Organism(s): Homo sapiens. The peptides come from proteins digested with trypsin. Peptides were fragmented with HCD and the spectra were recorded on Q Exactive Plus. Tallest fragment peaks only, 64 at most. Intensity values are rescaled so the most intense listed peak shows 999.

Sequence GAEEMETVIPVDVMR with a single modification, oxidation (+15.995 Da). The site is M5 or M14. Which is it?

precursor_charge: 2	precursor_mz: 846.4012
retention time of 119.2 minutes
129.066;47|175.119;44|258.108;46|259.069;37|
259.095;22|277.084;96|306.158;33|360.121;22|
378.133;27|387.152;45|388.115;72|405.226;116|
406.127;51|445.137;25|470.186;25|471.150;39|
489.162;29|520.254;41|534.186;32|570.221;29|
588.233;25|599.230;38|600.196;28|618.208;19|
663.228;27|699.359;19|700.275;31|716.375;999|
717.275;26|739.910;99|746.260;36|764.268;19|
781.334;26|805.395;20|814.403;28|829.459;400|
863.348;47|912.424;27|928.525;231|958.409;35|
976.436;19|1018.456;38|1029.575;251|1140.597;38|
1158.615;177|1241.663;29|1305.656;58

Site assignment: M5 (GAEEM(+15.99)ETVIPVDVMR). Ion(s) y6 at 716.375, y7 at 829.459 and y9 at 1029.575: match for M5, no match for M14.

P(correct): 99%
Peak identities: 175.12 y1 | 306.16 y2 | 405.23 y3 | 520.25 y4 | 716.38 y6 | 829.46 y7 | 928.53 y8 | 1029.58 y9 | 1158.62 y10 | 1305.66 y11 | 129.07 b2 | 258.11 b3 | 387.15 b4 | 534.19 b5 | 663.23 b6 | 863.35 b8 | 976.44 b9 | 1140.60 y10-H2O | 470.19 b5-CH4SO | 599.23 b6-CH4SO | 700.28 b7-CH4SO | 746.26 b7-H2O | 912.42 b9-CH4SO | 958.41 b9-H2O | 814.40 prec-CH4SO++ | 259.10 int(EE) | 277.08 int(EM(+15.99)) | 360.12 int(M(+15.99)ET-H2O) | 378.13 int(M(+15.99)ET) | 388.12 int(EEM(+15.99)-H2O) | 406.13 int(EEM(+15.99))